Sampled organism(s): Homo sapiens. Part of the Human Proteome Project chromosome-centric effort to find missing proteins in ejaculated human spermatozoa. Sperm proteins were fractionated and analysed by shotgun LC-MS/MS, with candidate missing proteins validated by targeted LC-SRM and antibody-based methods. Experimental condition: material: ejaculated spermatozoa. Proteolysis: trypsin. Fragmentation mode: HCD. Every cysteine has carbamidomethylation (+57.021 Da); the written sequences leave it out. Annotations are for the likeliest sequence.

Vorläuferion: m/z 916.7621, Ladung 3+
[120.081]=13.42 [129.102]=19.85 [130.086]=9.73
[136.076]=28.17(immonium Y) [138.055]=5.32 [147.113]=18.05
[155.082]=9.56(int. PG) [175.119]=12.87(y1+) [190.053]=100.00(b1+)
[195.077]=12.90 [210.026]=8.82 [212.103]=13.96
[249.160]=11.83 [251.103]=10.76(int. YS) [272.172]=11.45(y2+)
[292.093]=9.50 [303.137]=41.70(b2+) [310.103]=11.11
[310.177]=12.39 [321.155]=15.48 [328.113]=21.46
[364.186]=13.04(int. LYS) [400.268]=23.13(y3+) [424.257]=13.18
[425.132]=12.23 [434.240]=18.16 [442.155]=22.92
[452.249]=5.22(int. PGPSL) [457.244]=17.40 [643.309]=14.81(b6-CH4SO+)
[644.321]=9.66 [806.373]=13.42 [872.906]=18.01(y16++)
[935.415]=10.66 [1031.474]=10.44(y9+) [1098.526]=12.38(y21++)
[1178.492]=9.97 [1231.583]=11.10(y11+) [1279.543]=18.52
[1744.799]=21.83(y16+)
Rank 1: [Acetyl]-M[Oxidation]LYSPGPSLPESAESLDGSQEDKPR 0.90
Modified residues: acetylation on the N-terminus and oxidation on M1
Elemental formula: C116H182N30O45S
Theoretical neutral mass: 2747.2596 Da
Protein's organism: Homo sapiens
Observed mass: 2747.264 Da